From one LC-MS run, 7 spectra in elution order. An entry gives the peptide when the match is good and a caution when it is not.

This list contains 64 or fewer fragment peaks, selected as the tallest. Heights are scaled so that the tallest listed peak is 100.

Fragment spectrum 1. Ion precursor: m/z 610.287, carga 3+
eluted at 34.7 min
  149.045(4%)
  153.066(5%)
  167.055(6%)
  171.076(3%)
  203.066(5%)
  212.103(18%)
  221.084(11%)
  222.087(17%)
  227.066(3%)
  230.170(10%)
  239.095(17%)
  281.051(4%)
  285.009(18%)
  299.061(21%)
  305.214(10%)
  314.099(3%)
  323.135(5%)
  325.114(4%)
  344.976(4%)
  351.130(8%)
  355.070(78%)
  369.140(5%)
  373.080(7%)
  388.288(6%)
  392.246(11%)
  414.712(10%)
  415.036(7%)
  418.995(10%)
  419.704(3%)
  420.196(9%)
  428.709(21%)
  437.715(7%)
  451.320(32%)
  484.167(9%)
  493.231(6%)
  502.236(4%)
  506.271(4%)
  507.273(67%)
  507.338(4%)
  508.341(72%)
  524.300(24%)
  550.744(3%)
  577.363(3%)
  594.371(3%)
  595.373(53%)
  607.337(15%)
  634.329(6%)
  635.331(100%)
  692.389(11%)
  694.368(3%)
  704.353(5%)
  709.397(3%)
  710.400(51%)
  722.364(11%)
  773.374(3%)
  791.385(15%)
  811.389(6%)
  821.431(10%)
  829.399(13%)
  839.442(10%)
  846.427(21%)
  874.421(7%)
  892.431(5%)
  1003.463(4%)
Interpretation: (tmtpro)-SDQSS(ph)TEDSGK(tmtpro)
Probability correct: 90%
Other candidates: (tmtpro)-SDQSST(ph)EDSGK(tmtpro) [5%]
Too few site-determining ions to place the modification firmly.
Molecular formula: C58[13C]14H120N15[15N]4O33P
Matched intensity: 52%
Assignments, assuming the first: b3+ = 635.331 | y2+ = 508.341 | b2+ = 507.273 | y3+ = 595.373 | y4+ = 710.400 | y1+ = 451.320 | b5-H3PO4+ = 791.385 | a3+ = 607.337 | y4-H2O+ = 692.389 | b4+ = 722.364 | b1+ = 392.246 | cleaved tag = 305.214 | y5+ = 839.442 | y5-H2O+ = 821.431 | b4-H2O+ = 704.353 | DS internal = 203.066 | b6-H3PO4+ = 892.431 | a4+ = 694.368 | y3-H2O+ = 577.363

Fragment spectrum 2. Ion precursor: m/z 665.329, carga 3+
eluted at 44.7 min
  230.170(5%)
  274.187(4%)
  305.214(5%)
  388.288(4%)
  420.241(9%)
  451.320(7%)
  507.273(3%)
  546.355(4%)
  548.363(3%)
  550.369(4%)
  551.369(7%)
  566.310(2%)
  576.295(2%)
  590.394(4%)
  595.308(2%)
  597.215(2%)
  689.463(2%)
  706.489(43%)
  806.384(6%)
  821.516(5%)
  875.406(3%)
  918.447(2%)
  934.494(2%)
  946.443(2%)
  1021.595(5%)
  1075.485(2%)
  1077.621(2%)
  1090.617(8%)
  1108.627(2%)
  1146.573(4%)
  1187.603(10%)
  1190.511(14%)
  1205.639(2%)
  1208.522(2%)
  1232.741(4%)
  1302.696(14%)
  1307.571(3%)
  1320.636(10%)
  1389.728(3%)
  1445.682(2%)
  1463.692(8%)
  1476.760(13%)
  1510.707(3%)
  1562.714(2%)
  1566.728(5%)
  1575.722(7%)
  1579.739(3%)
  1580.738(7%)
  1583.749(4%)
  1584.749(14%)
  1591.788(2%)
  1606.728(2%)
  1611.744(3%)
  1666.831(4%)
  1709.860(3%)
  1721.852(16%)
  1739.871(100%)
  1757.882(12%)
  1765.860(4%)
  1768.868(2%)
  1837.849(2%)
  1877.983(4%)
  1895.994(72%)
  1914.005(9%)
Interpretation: (tmtpro)-DSSPDS(ph)AEDVRK(tmtpro)
Probability correct: 90%
Other candidates: (tmtpro)-DSS(ph)PDSAEDVRK(tmtpro) [10%]
Too few site-determining ions to place the modification firmly.
Molecular formula: C67[13C]14H135N18[15N]4O33P
Matched intensity: 30%
Assignments, assuming the first: y3+ = 706.489 | b9-H3PO4+ = 1190.511 | y9-H3PO4+ = 1302.696 | y11-H3PO4+ = 1476.760 | b1+ = 420.241 | y7-H3PO4+ = 1090.617 | y1+ = 451.320 | b5+ = 806.384 | cleaved tag = 305.214 | y6+ = 1021.595 | y4+ = 821.516 | y2-NH3+ = 590.394 | b6-H3PO4+ = 875.406 | y10-H3PO4+ = 1389.728 | b2+ = 507.273 | b7-H3PO4+ = 946.443 | y3-NH3+ = 689.463 | b3-H2O+ = 576.295 | a3+ = 566.310 | b8-H3PO4+ = 1075.485 | b11-H3PO4+ = 1445.682 | y8-H3PO4+ = 1205.639

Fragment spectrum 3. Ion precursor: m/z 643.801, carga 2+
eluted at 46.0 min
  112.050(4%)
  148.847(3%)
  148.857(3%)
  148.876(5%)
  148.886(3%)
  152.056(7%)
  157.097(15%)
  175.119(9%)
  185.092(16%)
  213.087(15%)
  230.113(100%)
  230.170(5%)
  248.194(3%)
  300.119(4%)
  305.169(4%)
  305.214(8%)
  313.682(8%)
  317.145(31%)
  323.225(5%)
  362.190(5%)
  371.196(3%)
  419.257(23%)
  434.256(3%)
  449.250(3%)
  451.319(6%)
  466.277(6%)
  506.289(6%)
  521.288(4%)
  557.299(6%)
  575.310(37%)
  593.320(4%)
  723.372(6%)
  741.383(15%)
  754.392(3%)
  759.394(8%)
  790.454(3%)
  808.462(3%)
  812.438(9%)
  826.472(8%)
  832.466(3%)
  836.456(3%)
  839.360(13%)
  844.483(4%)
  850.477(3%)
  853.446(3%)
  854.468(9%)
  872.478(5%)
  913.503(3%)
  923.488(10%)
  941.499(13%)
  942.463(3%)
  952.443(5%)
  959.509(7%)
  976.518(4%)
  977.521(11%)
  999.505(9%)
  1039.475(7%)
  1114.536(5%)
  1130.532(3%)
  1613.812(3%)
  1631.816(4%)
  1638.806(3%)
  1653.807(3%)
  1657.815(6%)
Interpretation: (tmtpro)-NSS(ph)PSISPN
Probability correct: 90%
Other candidates: (tmtpro)-NSSPS(ph)ISPN [10%]
Too few site-determining ions to place the modification firmly.
Molecular formula: C44[13C]7H85N12[15N]2O22P
Matched intensity: 55%
Assignments, assuming the first: y2+ = 230.113 | b3-H3PO4+ = 575.310 | y3+ = 317.145 | b1+ = 419.257 | PS internal = 185.092 | PS-CO internal = 157.097 | y2-NH3+ = 213.087 | b5-H2O+ = 839.360 | cleaved tag = 305.214 | b5-H3PO4+ = 759.394 | b7-H3PO4+ = 959.509 | b7-H2O+ = 1039.475 | b2+ = 506.289 | b6-H3PO4+ = 872.478 | b6-H2O+ = 952.443 | y3-NH3+ = 300.119

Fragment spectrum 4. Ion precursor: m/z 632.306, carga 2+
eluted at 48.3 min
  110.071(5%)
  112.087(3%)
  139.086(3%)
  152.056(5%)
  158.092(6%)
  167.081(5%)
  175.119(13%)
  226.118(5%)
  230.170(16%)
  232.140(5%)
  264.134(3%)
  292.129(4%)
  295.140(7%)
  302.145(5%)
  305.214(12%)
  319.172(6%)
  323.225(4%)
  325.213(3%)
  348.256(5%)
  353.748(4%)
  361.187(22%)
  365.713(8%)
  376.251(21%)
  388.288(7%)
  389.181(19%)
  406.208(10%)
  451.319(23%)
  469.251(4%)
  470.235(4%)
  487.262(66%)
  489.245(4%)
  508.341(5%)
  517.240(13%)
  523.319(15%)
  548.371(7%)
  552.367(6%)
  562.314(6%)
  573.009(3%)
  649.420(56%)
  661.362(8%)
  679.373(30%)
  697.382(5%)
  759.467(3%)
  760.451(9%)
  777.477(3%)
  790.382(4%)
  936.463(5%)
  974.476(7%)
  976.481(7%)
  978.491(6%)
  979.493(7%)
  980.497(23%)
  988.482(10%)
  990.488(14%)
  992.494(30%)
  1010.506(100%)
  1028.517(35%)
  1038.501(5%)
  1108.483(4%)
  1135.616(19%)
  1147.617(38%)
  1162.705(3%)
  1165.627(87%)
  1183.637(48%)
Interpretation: (tmtpro)-AFSS(ph)PASGR
Probability correct: 90%
Other candidates: (tmtpro)-AFS(ph)SPASGR [5%]
Too few site-determining ions to place the modification firmly.
Molecular formula: C45[13C]7H84N13[15N]2O19P
Matched intensity: 21%
Assignments, assuming the first: y5+ = 487.262 | b4-H3PO4+ = 679.373 | b1+ = 376.251 | b2+ = 523.319 | y1+ = 175.119 | cleaved tag = 305.214 | y3+ = 319.172 | y1-NH3+ = 158.092 | a1+ = 348.256 | y2+ = 232.140 | y3-NH3+ = 302.145 | y5-H2O+ = 469.251 | y5-NH3+ = 470.235 | y8-H3PO4+ = 790.382 | Imm-R-NH3 = 112.087

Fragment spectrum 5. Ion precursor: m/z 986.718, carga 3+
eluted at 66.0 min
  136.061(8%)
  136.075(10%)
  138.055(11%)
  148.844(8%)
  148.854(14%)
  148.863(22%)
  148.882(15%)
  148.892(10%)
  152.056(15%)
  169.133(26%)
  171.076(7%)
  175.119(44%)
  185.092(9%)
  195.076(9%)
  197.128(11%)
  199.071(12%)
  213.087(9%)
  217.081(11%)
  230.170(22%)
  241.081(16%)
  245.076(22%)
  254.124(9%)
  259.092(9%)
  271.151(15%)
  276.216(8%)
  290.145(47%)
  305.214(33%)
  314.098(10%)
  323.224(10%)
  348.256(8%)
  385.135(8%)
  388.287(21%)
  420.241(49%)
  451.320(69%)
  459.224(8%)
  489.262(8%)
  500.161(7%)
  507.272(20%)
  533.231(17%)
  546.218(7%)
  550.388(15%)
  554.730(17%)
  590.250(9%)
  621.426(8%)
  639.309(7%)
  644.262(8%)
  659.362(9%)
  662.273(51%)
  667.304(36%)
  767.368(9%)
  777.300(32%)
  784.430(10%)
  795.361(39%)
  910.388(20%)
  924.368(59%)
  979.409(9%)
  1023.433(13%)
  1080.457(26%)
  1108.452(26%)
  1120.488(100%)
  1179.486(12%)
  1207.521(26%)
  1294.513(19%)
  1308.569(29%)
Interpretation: (tmtpro)-N(deam)S(ph)C(cam)QDSEADEETSPVFDEQDDR
Probability correct: 90%
Molecular formula: C108[13C]7H174N29[15N]2O56PS
Matched intensity: 56%
Assignments: y9+ = 1120.488 | y7+ = 924.368 | y5+ = 662.273 | b1+ = 420.241 | y2+ = 290.145 | y1+ = 175.119 | cleaved tag = 305.214 | y6+ = 777.300 | y11+ = 1308.569 | PV-CO internal = 169.133 | b7-H3PO4+ = 1108.452 | y10+ = 1207.521 | DE internal = 245.076 | b9-H3PO4+ = 1294.513 | y4+ = 533.231 | EE-H2O internal = 241.081 | y8+ = 1023.433 | SE-H2O internal = 199.071 | b8-H3PO4+ = 1179.486 | SE internal = 217.081 | PV internal = 197.128 | EE internal = 259.092 | b6-H3PO4+ = 979.409 | SP internal = 185.092 | y5-H2O+ = 644.262 | PVFD internal = 459.224 | b2-H3PO4+ = 489.262

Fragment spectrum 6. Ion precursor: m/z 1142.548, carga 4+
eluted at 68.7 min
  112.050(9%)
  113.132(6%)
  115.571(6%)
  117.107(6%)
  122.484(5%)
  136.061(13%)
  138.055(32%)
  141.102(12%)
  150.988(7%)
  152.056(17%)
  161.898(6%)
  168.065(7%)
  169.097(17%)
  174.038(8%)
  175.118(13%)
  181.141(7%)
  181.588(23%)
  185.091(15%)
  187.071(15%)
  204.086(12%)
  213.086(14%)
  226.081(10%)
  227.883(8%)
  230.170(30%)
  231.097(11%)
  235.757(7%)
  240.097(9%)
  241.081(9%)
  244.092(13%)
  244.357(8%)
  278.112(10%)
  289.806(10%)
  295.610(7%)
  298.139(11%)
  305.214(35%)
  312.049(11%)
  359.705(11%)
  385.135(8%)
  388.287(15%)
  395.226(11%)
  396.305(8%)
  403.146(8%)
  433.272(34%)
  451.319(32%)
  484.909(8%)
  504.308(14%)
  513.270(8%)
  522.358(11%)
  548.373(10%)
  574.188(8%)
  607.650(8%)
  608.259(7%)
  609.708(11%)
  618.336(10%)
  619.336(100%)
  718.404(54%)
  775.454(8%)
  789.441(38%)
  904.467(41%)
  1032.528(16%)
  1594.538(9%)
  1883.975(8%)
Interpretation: (tmtpro)-QADVADQQT(ph)TELPAEN(deam)GETENQSPASEEEK(tmtpro)EAK(tmtpro)
Probability correct: 55%
Other candidates: (tmtpro)-QADVADQQT(ph)TELPAENGETEN(deam)QSPASEEEK(tmtpro)EAK(tmtpro) [10%]; (tmtpro)-QADVADQQTTELPAENGETENQS(ph)PASEEEK(tmtpro)EAK(tmtpro) at M+1 [5%]
Assignments, assuming the first: b3+ = 619.336 | b4+ = 718.404 | b6+ = 904.467 | b5+ = 789.441 | cleaved tag = 305.214 | b1+ = 433.272 | y1+ = 451.319 | b7+ = 1032.528 | b2+ = 504.308 | PAE internal = 298.139 | y2+ = 522.358 | N(deam)GET internal = 403.146

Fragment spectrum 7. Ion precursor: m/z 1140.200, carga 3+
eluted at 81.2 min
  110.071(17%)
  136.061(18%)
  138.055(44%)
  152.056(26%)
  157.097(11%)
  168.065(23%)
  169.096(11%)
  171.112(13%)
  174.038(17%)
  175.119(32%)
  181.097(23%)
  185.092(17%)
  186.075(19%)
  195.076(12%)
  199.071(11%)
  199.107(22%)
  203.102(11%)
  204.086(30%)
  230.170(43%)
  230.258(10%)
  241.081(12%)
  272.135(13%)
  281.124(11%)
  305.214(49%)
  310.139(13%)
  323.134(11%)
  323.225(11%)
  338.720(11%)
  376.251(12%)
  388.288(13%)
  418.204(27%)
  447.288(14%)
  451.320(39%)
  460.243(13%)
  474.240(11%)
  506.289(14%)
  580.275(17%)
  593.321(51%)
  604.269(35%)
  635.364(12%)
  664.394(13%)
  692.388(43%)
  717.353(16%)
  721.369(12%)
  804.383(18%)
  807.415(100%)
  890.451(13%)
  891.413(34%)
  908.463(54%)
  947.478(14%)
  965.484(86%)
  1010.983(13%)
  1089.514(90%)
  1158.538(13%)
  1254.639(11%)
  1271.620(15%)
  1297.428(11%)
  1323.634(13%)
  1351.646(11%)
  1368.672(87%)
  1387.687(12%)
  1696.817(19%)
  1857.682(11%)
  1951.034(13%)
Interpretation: (tmtpro)-SNSVDTGPSSSLSTPTEPLS(ph)PTSSLGEERN at M+1
Probability correct: 99%
Molecular formula: C131[13C]7H227N36[15N]2O60P
Matched intensity: 58%
Assignments: b5+ = 807.415 | y10+ = 1089.514 | y13-H3PO4+ = 1368.672 | b7+ = 965.484 | b6+ = 908.463 | b3+ = 593.321 | cleaved tag = 305.214 | b4+ = 692.388 | y5+ = 604.269 | y8+ = 891.413 | y3+ = 418.204 | TP-H2O internal = 181.097 | TP internal = 199.107 | y7+ = 804.383 | PS internal = 185.092 | y6+ = 717.353 | y12-H3PO4+ = 1271.620 | b7-H2O+ = 947.478 | b2+ = 506.289 | a4+ = 664.394 | y2-NH3+ = 272.135 | b6-H2O+ = 890.451 | LG internal = 171.112 | b11+ = 1323.634 | y11-H3PO4+ = 1158.538 | PS-CO internal = 157.097

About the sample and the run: The sample under study is from Mus musculus. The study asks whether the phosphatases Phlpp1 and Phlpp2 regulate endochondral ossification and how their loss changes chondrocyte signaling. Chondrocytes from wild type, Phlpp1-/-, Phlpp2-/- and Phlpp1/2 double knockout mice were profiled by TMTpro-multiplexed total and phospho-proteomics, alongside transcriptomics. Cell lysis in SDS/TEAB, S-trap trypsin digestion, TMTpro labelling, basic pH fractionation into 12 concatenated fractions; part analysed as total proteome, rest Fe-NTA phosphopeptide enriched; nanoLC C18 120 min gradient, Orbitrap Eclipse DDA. The sample: material: chondrocytes; extract: phosphopeptide enriched (Fe-NTA); fraction: 08. Proteolysis: trypsin.